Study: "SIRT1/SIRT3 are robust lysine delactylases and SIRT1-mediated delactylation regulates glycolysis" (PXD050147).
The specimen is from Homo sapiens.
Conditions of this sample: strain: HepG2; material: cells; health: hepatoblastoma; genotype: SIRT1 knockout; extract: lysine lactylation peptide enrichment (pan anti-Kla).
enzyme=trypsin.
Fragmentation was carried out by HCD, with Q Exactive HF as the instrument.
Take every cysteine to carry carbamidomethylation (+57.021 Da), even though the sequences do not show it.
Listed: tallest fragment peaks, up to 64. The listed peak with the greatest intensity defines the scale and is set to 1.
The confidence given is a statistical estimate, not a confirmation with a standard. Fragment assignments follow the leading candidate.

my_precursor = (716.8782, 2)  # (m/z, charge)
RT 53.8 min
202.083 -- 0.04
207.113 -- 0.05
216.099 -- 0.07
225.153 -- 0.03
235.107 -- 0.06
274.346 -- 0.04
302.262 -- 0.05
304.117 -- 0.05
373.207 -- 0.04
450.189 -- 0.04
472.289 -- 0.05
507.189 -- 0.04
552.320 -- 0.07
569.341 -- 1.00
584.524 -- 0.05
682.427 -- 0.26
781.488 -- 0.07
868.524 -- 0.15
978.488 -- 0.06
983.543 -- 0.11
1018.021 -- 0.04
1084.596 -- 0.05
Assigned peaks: 472.289 is y(3) +PK(lac)R | 569.341 is y(4) +P | 682.427 is y(5) +L | 781.488 is y(6) +V | 868.524 is y(7) +S | 983.543 is y(8) +D | 1084.596 is y(9) +T | 235.107 is b(2) +FS | 552.320 is y(4)-NH3 | 207.113 is a(2) | 202.083 is internal-SN | 216.099 is internal-NT
ID: FSNTDSVLPPK(lac)R
Posterior probability: 0.90
Mods: lactylation on K11 | Elemental formula: C63H101N17O21 | Theoretical neutral mass: 1431.7358 Da | Bond coverage: 8 of 11 | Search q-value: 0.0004 | Observed mass: 1431.742 Da | Residues the ladder does not order: F1-S2, P10-R12